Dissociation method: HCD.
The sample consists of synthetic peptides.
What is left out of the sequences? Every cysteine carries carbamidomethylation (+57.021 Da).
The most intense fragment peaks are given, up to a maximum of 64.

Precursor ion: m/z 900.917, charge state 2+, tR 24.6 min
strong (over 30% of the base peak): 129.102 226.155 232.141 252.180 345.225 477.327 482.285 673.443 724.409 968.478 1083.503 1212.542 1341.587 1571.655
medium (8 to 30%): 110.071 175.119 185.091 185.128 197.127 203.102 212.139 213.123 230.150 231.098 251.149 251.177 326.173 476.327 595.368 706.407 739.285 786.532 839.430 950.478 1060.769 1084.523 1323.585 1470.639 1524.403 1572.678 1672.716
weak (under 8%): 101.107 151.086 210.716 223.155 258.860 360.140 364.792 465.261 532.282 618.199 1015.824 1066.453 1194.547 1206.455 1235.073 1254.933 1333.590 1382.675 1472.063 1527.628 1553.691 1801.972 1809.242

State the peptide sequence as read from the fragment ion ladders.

Taking the precursor at m/z 900.917 with its charge of 2+, we get a neutral mass of 1799.819 Da.

For the y series, read from the C-terminus and start from water plus a proton (19.018):
y1 175.119: +156.101 = R
y2 232.141: +57.022 = G
y3 345.225: +113.084 = L/I
y4 482.285: +137.060 = H
y5 595.368: +113.083 = L/I
y6 724.409: +129.041 = E
y7 839.430: +115.021 = D
y8 968.478: +129.048 = E
y9 1083.503: +115.025 = D
y10 1212.542: +129.039 = E
y11 1341.587: +129.045 = E
y12 1470.639: +129.052 = E
y14 1672.716: +202.077 = perhaps A + M, or D + S, or T + T (order unknown)
Taking the last y ion from MH+ leaves 128.11 = K

b-ion series, N-terminus onward, starting at 1.007 (a proton):
b2 230.150: +229.143 = perhaps K + T (order unknown)
b? 1206.455: +976.305 = an unread stretch

b 230.150 plus y 1672.716 differs from the neutral mass plus two protons by 101.03 = T
b 230.150 plus y 1470.639 differs from the neutral mass plus two protons by 101.05 = T

Calculated mass 1799.817 Da; matched peptide KTTEEEDEDELHIGR. The ladders do not distinguish L from I.

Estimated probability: 0.99
Peaks accounted for:
y1: 175.119
y2: 232.141
y3: 345.225
y4: 482.285
y5: 595.368
y6: 724.409
y7: 839.430
y8: 968.478
y9: 1083.503
y10: 1212.542
y11: 1341.587
y12: 1470.639
y13: 1571.655
y14: 1672.716
b2: 230.150
b10: 1206.455
y4-NH3: 465.261
y6-H2O: 706.407
y8-H2O: 950.478
y10-H2O: 1194.547
y11-H2O: 1323.585
y13-H2O: 1553.691
b2-H2O: 212.139
b2-NH3: 213.123
a1: 101.107
int TT-H2O: 185.091
int TT: 203.102
int LH-CO: 223.155
int TE: 231.098
int LH: 251.149
int TEE: 360.140
imm. H: 110.071